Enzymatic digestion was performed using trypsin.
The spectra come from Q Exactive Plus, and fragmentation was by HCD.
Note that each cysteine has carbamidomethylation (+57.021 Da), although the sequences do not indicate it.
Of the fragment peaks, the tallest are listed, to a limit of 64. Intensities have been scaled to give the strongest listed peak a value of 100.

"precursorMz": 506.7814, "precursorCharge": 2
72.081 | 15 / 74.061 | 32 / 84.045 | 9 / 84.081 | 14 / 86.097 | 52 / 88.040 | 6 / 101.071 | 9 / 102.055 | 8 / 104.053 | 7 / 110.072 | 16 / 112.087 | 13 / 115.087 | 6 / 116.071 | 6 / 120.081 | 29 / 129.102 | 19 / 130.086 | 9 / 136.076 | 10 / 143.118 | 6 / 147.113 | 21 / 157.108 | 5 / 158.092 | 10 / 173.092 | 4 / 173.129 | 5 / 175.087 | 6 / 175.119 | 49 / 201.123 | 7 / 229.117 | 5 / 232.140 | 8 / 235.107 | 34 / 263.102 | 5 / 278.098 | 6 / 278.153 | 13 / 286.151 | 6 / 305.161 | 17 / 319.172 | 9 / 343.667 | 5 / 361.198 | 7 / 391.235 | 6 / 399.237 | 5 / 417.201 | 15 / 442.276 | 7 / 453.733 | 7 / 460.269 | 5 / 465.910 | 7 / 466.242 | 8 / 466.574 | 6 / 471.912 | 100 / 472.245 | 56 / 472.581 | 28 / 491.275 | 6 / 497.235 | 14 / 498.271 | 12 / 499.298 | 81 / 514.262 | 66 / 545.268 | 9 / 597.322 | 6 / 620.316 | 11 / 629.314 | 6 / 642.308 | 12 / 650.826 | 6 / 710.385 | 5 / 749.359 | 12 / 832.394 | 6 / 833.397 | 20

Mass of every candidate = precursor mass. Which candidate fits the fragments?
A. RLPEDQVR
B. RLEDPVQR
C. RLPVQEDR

B fits best. How many b and y ions does each candidate match? 1 for A, 5 for B and 1 for C.

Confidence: 0.99
Assigned peaks: 499.298 [y4], 514.262 [b4], 86.097 [imm(L/I)], 175.119 [y1], 72.081 [imm(V)], 497.235 [b4-NH3], 112.087 [imm(R-NH3)], 498.271 [precursor-NH3(2+)], 158.092 [y1-NH3], 84.045 [imm(E-H2O)], 101.071 [imm(Q)], 102.055 [imm(E)], 286.151 [y2-NH3], 88.040 [imm(D)], 710.385 [b6], 157.108 [y1-H2O], 399.237 [b3]